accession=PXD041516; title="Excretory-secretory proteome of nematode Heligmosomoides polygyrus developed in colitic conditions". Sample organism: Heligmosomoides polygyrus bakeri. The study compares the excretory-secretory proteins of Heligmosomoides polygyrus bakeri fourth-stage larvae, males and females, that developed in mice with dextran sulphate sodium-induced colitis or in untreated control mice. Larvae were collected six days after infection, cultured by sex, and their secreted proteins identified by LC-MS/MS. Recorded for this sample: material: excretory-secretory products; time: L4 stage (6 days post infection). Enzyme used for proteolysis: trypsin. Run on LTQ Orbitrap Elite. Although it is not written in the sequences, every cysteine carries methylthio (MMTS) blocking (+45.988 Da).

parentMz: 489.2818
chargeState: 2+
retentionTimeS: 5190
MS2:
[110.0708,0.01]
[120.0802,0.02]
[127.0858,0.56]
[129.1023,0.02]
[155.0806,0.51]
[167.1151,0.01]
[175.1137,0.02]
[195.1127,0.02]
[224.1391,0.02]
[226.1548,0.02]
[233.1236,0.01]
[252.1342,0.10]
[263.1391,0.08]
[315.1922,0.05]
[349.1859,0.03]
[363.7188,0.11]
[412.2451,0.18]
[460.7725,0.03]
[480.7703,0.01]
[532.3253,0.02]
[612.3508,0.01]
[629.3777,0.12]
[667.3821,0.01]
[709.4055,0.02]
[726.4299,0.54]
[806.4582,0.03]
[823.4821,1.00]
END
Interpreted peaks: imm(F) = 120.08; a2 = 127.09; b2 = 155.08; int(PP) = 195.11; a3 = 224.14; b3 = 252.13; y5++ = 315.19; b4 = 349.19; y6++ = 363.72; y7++ = 412.25; y8++ = 460.77; prec-NH3++ = 480.77; y4 = 532.33; y5-NH3 = 612.35; y5 = 629.38; y6-NH3 = 709.41; y6 = 726.43; y7-NH3 = 806.46; y7 = 823.48
Call: GPPPPPFLR (confident, 99%)
Chemical formula: C48H72N12O10
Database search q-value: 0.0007